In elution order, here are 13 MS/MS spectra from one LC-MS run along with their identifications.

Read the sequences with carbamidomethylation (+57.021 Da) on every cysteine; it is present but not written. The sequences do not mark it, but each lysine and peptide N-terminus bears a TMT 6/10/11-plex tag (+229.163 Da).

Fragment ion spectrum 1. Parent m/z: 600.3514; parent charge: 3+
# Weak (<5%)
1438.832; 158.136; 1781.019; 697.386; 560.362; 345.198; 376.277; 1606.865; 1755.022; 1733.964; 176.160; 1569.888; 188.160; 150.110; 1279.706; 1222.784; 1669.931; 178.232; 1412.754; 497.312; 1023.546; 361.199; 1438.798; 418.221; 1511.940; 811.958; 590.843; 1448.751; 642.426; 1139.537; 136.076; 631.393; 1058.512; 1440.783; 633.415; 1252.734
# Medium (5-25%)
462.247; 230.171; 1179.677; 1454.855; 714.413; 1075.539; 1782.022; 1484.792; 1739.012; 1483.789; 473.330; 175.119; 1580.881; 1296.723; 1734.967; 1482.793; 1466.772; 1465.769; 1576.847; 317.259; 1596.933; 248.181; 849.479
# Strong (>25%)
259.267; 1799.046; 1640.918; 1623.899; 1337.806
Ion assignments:
175.12	y1 +R
361.20	y2 +W
462.25	y3 +T
1454.86	y7
345.20	b1 +D
1222.78	b4 +KYK
1337.81	b5 +D
1799.05	precursor
136.08	imm. Y
230.17	tag ion
Call: DKYKDTWR [90%]

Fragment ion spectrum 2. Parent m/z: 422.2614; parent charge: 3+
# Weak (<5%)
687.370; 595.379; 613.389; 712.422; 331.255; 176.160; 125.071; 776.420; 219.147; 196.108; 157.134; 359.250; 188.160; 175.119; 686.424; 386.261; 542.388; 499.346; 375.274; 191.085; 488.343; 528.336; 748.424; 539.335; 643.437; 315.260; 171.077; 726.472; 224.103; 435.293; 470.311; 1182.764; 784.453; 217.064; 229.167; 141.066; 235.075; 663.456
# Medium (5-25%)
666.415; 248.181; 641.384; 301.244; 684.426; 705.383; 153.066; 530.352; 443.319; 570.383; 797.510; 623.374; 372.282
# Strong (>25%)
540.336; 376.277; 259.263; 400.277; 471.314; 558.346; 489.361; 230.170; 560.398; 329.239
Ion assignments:
376.28	y1 +K
489.36	y2 +L
560.40	y3 +A
329.24	b1 +V
400.28	b2 +A
471.31	b3 +A
558.35	b4 +S
705.38	b5 +M(ox)
776.42	b6 +A
359.25	y1-NH3
542.39	y3-H2O
643.44	y4-CH4SO
540.34	b4-H2O
641.38	b5-CH4SO
687.37	b5-H2O
712.42	b6-CH4SO
301.24	a1
372.28	a2
443.32	a3
530.35	a4
748.42	a6
217.06	int SM(ox)-H2O
235.08	int SM(ox)
230.17	tag ion
Call: VAASM(ox)ALK [99%]

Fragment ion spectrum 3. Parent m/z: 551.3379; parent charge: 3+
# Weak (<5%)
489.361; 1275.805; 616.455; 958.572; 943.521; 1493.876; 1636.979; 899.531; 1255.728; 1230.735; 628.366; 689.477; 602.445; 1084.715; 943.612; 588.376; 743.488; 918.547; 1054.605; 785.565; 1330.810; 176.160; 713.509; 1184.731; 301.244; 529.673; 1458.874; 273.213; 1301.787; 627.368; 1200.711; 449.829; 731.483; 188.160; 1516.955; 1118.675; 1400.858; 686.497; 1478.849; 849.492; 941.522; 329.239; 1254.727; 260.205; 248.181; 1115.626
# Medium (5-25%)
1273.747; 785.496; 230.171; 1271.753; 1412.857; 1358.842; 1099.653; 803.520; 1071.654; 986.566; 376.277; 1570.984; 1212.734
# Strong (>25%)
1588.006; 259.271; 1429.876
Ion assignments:
376.28	y1 +K
489.36	y2 +L
602.45	y3 +L
689.48	y4 +S
803.52	y5 +N
918.55	y6 +D
1275.81	y7 +K
849.49	b3 +M(ox)KD
785.50	b3-CH4SO
899.53	b4-CH4SO
986.57	b5-CH4SO
1099.65	b6-CH4SO
1212.73	b7-CH4SO
230.17	tag ion
Call: M(ox)KDNSLLK [90%]

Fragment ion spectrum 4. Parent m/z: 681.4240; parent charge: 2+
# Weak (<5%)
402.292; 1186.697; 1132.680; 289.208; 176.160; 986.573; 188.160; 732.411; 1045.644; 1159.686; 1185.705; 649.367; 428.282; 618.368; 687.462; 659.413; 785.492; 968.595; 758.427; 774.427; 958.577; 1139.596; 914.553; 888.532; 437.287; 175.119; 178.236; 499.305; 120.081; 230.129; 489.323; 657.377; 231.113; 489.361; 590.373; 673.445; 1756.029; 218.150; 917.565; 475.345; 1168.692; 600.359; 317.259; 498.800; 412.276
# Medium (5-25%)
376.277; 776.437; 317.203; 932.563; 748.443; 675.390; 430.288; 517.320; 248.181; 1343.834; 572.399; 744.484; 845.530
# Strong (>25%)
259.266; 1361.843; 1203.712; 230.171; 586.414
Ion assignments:
376.28	y1 +K
489.36	y2 +L
586.41	y3 +P
687.46	y4 +T
744.48	y5 +G
845.53	y6 +T
932.56	y7 +S
1045.64	y8 +I
317.20	b1 +S
430.29	b2 +I
517.32	b3 +S
618.37	b4 +T
675.39	b5 +G
776.44	b6 +T
986.57	b8 +PL
914.55	y7-H2O
412.28	b2-H2O
499.31	b3-H2O
600.36	b4-H2O
657.38	b5-H2O
758.43	b6-H2O
289.21	a1
402.29	a2
489.32	a3
590.37	a4
748.44	a6
958.58	a8
1361.84	precursor
230.17	tag ion
Call: SISTGTPLK [99%]

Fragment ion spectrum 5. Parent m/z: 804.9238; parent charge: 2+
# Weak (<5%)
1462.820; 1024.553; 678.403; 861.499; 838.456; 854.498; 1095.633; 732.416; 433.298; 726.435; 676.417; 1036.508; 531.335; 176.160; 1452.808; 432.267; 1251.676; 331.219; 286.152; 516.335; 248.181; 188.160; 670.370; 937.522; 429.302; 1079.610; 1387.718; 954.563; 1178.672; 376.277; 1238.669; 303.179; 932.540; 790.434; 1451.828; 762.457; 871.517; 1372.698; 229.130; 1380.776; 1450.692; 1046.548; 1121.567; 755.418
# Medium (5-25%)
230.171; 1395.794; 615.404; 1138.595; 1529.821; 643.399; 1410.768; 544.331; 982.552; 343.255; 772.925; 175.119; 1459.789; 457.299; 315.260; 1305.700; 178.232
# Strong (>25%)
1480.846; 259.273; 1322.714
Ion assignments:
175.12	y1 +R
303.18	y2 +Q
343.26	b1 +L
457.30	b2 +N
544.33	b3 +S
643.40	b4 +V
790.43	b5 +M(ox)
1046.55	b7 +QQ
286.15	y2-NH3
755.42	y6-CH4SO
726.44	b5-CH4SO
854.50	b6-CH4SO
982.55	b7-CH4SO
1095.63	b8-CH4SO
315.26	a1
429.30	a2
516.34	a3
615.40	a4
772.93	precursor-CH4SO++
230.17	tag ion
Call: LNSVM(ox)QQLM(ox)QR [90%]

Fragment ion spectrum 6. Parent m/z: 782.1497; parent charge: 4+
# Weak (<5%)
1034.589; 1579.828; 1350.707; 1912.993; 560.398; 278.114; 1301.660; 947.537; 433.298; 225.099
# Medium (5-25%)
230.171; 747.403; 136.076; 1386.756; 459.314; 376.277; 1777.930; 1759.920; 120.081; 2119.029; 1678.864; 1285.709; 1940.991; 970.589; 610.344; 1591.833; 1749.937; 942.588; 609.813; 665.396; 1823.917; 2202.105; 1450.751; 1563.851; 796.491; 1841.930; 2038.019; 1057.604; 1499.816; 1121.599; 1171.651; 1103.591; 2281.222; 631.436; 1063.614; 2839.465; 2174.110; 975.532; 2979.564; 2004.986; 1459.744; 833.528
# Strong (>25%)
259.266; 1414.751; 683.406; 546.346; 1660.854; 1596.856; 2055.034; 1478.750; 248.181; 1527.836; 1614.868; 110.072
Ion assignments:
376.28	y1 +K
610.34	y3 +SM(ox)
747.40	y4 +H
1034.59	b4
1478.75	b8
1591.83	b9 +I
1678.86	b10 +S
1841.93	b11 +Y
2004.99	b12 +Y
2119.03	b13 +N
459.31	y2-CH4SO
546.35	y3-CH4SO
683.41	y4-CH4SO
796.49	y5-CH4SO
1057.60	y7-CH4SO
833.53	b3-CH4SO
970.59	b4-CH4SO
1285.71	b7-CH4SO
1414.75	b8-CH4SO
1527.84	b9-CH4SO
1614.87	b10-CH4SO
1660.85	b10-H2O
1777.93	b11-CH4SO
1823.92	b11-H2O
1940.99	b12-CH4SO
2055.03	b13-CH4SO
2202.11	b14-CH4SO
1450.75	a8
110.07	imm. H
120.08	imm. F
136.08	imm. Y
230.17	tag ion
Call: M(ox)KYHSNNEISYYNFLHSM(ox)K [99%]

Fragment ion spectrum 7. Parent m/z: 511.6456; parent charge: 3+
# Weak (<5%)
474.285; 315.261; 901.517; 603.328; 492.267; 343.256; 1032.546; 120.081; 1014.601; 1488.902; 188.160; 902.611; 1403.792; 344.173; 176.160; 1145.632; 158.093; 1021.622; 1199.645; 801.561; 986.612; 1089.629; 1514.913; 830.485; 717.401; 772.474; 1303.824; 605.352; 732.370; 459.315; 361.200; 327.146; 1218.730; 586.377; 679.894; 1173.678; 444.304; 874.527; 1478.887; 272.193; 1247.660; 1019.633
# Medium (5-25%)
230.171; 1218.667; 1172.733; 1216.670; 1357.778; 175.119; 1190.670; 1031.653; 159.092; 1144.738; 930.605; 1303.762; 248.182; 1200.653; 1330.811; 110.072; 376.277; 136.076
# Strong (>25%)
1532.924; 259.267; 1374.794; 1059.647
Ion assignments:
175.12	y1 +R
361.20	y2 +W
474.29	y3 +L
603.33	y4 +E
732.37	y5 +E
1089.63	y6 +K
1190.67	y7 +T
343.26	b1 +I
444.30	b2 +T
801.56	b3 +K
930.61	b4 +E
1059.65	b5 +E
1172.73	b6 +L
158.09	y1-NH3
344.17	y2-NH3
315.26	a1
902.61	a4
1031.65	a5
1144.74	a6
1532.92	precursor
717.40	int TKEE
159.09	imm. W
230.17	tag ion
Call: ITKEELWR [99%]

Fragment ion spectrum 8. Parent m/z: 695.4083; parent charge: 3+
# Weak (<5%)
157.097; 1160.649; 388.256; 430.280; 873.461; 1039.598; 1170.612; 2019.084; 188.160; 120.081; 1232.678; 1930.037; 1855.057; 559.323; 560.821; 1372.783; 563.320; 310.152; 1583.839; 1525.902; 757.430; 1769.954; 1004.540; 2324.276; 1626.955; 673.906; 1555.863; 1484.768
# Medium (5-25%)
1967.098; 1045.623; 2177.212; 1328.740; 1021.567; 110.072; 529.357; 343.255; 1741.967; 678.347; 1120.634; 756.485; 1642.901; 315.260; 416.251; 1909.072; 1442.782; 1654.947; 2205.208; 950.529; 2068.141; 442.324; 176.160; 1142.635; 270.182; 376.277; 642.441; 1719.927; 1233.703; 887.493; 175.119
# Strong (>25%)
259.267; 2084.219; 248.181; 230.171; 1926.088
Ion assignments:
175.12	y1 +R
430.28	y4 +VVG
559.32	y5 +E
1045.62	y7 +KE
1160.65	y8 +D
1328.74	y10 +PA
1442.78	y11 +N
1555.86	y12 +I
1642.90	y13 +S
1741.97	y14 +V
343.26	b1 +I
442.32	b2 +V
529.36	b3 +S
642.44	b4 +I
756.49	b5 +N
1039.60	b8 +PAD
1525.90	b10 +KE
1654.95	b11 +E
1142.64	y8-H2O
315.26	a1
1626.96	a11
2084.22	precursor
230.17	tag ion
Call: IVSINPADKEEVVGR [99%]

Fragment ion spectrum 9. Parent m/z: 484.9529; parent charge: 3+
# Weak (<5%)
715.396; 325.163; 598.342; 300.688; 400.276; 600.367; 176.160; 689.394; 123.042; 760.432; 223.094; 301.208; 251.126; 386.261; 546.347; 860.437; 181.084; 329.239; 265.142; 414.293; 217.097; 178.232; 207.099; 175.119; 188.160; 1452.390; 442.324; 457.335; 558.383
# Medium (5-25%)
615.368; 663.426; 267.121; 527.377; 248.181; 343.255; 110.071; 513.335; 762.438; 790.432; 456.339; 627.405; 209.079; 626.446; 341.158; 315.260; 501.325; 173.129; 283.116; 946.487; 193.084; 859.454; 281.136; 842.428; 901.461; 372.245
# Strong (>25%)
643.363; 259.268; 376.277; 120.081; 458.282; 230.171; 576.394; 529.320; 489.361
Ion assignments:
376.28	y1 +K
489.36	y2 +L
576.39	y3 +S
663.43	y4 +S
343.26	b1 +L
458.28	b2 +D
529.32	b3 +A
643.36	b4 +N
790.43	b5 +F
558.38	y3-H2O
859.45	b6-H2O
860.44	b6-NH3
946.49	b7-H2O
315.26	a1
501.33	a3
615.37	a4
762.44	a5
120.08	imm. F
230.17	tag ion
Call: LDANFSSLK [99%]

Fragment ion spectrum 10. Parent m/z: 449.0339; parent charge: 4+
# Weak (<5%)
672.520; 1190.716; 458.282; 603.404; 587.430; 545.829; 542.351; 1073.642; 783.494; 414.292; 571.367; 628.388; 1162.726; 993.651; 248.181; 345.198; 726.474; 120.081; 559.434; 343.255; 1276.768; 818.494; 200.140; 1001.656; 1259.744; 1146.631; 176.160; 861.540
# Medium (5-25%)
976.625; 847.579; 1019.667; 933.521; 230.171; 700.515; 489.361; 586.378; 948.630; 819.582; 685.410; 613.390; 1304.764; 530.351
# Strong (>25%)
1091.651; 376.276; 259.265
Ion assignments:
376.28	y1 +K
489.36	y2 +I
603.40	y3 +N
587.43	b1 +K
700.52	b2 +L
847.58	b3 +F
976.63	b4 +E
1091.65	b5 +D
1190.72	b6 +V
1304.76	b7 +N
586.38	y3-NH3
1073.64	b5-H2O
559.43	a1
672.52	a2
819.58	a3
948.63	a4
1162.73	a6
1276.77	a7
120.08	imm. F
230.17	tag ion
Call: KLFEDVNIK [99%]

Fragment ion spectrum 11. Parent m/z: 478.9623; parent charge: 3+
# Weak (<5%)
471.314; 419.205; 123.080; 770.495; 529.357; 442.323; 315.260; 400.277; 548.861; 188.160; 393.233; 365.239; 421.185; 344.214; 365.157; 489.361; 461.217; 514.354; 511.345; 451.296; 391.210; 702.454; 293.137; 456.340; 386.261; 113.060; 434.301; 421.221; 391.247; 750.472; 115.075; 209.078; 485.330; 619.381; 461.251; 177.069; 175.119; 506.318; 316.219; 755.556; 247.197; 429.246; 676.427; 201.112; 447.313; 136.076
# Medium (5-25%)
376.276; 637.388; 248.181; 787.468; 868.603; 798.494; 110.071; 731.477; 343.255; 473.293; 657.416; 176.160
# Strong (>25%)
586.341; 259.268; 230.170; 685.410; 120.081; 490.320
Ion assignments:
376.28	y1 +K
490.32	y2 +N
637.39	y3 +F
750.47	y4 +L
343.26	b1 +L
400.28	b2 +G
471.31	b3 +A
586.34	b4 +D
685.41	b5 +V
798.49	b6 +L
619.38	y3-H2O
315.26	a1
657.42	a5
770.50	a6
473.29	precursor-NH3+++
120.08	imm. F
230.17	tag ion
Call: LGADVLFNK [99%]

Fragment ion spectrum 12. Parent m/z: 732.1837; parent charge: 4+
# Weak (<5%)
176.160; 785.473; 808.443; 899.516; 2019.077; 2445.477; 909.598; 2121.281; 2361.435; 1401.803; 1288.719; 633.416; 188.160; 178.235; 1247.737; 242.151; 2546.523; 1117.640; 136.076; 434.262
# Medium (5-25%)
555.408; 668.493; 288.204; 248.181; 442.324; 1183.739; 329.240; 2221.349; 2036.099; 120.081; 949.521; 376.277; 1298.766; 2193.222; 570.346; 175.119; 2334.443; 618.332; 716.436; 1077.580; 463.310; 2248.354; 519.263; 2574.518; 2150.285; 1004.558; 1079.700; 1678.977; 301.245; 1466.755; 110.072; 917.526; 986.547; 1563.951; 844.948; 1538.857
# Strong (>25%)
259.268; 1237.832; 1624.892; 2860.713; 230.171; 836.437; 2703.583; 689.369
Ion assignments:
175.12	y1 +R
288.20	y2 +I
1247.74	y8
844.95	y12++
329.24	b1 +V
442.32	b2 +L
555.41	b3 +L
668.49	b4 +I
1237.83	b7 +PKD
1563.95	b10 +PND
1678.98	b11 +D
2150.29	b13 +KN
1183.74	y8-CH4SO
1298.77	y9-CH4SO
1624.89	y12-CH4SO
836.44	y12-NH3++
2445.48	b16-CH4SO
2574.52	b17-CH4SO
301.25	a1
570.35	int PKD
230.17	tag ion
Call: VLLIPKDPNDDKNVIM(ox)EIR [99%]

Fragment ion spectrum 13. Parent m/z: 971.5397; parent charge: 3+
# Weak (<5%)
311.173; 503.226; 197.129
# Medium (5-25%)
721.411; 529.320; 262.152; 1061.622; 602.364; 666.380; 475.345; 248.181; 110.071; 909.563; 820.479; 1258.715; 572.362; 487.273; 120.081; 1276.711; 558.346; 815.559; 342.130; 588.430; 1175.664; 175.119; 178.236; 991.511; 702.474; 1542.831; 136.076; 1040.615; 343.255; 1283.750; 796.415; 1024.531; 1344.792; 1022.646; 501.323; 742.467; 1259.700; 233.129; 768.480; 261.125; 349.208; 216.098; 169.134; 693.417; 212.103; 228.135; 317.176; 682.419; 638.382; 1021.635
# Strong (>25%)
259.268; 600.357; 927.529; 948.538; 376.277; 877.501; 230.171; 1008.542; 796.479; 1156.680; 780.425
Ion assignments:
175.12	y1 +R
602.36	y5
927.53	y8 +PID
1040.62	y9 +L
1542.83	y13
487.27	b3 +EAG
600.36	b4 +I
796.48	b6 +PV
909.56	b7 +I
1022.65	b8 +L
1283.75	b10 +FN
572.36	a4
768.48	a6
503.23	int PYNQ
120.08	imm. F
136.08	imm. Y
230.17	tag ion
Call: EAGIPVILFNSPYNQLPIDSNIIR [90%]

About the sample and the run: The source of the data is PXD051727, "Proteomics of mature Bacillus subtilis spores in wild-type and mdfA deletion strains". The biological material was derived from Bacillus subtilis PY79. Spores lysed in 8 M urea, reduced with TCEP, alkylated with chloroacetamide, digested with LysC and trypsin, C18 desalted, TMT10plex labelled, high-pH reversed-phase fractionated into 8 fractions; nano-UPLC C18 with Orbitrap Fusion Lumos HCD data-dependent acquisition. The sample: strain: PY79; material: mature spores; extract: high pH reversed-phase peptide fraction; fraction: 6. The digest was prepared with trypsin.